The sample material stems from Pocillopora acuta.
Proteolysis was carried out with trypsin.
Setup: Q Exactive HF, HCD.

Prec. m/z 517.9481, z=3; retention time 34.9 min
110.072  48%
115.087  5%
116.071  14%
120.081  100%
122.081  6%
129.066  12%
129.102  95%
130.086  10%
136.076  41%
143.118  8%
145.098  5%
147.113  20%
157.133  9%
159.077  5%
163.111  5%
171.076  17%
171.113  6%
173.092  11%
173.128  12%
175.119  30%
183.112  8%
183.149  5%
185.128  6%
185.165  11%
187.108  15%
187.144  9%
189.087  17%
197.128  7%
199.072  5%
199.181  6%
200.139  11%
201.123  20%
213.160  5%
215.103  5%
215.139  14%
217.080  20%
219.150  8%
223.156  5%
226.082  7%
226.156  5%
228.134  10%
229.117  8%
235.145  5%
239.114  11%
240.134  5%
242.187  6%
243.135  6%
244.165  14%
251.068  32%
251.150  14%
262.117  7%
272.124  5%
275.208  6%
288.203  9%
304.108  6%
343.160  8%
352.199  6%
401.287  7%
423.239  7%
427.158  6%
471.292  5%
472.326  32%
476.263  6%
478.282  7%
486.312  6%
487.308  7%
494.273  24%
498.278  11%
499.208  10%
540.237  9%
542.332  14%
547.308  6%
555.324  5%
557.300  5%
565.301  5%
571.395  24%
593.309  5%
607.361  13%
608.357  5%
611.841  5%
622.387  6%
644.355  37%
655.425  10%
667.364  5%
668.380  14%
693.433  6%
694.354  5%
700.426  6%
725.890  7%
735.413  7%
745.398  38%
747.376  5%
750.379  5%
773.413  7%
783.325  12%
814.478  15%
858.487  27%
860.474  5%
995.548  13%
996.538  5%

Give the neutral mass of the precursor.
Using (m/z − 1.00728) × 3, the mass is 1550.822 Da.

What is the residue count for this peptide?
13 residues.

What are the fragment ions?
immonium H = 110.072, y(6) = 745.398, y(5) = 644.355, y(1) = 175.119, y(7) = 858.487, b(9)-H2O^2 = 494.273, b(2) = 217.080, a(2) = 189.087, y(11)^2 = 668.380, y(8) = 995.548, y(8)^2 = 498.278, y(2) = 288.203, internal DLN = 343.160, y(12)^2 = 725.890, y(4) = 547.308, internal HLT = 352.199, y(10)^2 = 611.841, b(6) = 694.354, b(5) = 557.300, b(2)-H2O = 199.072

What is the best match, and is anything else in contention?
TDLNLHLTPMQIR, firm

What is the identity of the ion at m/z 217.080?
The signal at m/z 217.080 corresponds to b(2), namely the first 2 residues (TD), charge 1+.